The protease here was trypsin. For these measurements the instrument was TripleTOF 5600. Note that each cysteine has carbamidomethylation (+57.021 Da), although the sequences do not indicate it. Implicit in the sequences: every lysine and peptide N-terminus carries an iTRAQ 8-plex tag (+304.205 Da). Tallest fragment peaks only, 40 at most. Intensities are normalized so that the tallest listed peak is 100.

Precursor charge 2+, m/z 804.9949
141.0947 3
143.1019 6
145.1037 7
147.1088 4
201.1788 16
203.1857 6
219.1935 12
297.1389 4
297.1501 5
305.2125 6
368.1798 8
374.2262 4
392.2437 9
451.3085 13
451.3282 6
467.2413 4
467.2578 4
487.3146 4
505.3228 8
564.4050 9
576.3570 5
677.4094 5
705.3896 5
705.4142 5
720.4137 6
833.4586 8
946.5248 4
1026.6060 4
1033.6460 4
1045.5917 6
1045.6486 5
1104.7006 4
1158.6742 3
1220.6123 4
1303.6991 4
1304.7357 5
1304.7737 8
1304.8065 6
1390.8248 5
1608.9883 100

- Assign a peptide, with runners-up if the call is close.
  1) SIAEQLVLK - 99%

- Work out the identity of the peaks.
  305.21  intact tag
392.24  b1
451.31  y1
487.31  b2-H2O
505.32  b2
564.41  y2
576.36  b3
677.41  a4
705.41  b4
833.46  b5
1033.65  y6
1104.70  y7
1158.67  b8